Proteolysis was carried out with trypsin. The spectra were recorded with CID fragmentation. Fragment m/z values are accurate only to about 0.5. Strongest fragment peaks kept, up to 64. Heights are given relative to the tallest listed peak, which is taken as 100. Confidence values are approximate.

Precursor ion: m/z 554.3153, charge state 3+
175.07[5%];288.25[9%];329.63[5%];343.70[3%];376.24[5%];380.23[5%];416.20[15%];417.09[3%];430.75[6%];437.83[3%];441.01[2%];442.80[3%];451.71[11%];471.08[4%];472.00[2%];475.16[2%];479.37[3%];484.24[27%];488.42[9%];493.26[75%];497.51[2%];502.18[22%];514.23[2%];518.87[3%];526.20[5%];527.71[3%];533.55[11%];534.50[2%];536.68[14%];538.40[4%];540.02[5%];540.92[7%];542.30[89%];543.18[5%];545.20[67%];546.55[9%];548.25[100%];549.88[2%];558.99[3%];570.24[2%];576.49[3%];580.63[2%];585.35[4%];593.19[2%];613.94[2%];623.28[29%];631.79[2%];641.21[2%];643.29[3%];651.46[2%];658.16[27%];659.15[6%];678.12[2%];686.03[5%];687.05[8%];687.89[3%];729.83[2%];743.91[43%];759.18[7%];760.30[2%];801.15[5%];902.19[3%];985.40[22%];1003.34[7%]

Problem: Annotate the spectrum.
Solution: 175.07 is y(1); 288.25 is y(2); 416.20 is y(3); 545.20 is y(4); 658.16 is y(5); 329.63 is y(5)++; 759.18 is y(6); 380.23 is y(6)++; 430.75 is y(7)++; 488.42 is y(8)++; 585.35 is b(3); 451.71 is b(6)++; 1003.34 is b(7); 502.18 is b(7)++; 623.28 is b(9)++; 743.91 is b(11)++; 985.40 is b(7)-H2O; 493.26 is b(7)-H2O++; 548.25 is prec-H2O+++; 417.09 is y(3) isotope; 659.15 is y(5) isotope; 760.30 is y(6) isotope

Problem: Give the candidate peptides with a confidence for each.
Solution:
1. [TMT6plex]-IELTDTTLEQIR - 0.99

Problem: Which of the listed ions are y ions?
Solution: y1, y2, y3, y4, y5, y6, y7 and y8.

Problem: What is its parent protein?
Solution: Transmembrane protein 132A (Tmem132a, Q922P8), residues 495 to 506.